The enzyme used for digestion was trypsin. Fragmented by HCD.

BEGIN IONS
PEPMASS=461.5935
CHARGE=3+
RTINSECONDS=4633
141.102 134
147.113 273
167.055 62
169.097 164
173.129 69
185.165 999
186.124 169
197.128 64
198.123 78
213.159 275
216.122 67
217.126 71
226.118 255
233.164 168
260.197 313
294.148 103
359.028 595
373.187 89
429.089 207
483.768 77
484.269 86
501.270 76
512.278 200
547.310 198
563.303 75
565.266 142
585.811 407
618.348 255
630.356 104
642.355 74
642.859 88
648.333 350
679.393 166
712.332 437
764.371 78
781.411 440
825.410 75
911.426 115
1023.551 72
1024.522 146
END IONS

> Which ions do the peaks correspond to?
147.113 = y1, 185.165 = a2, 213.159 = b2, 260.197 = y2, 483.768 = y8 2+, 484.269 = y8 2+ M+1, 512.278 = y9 2+, 547.310 = y5, 585.811 = y10 2+, 618.348 = y6, 642.355 = y11 2+, 642.859 = y11 2+ M+1, 781.411 = y7, 1023.551 = y9

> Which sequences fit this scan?
1. VLFGK[+57.0215]YAGTELK: probable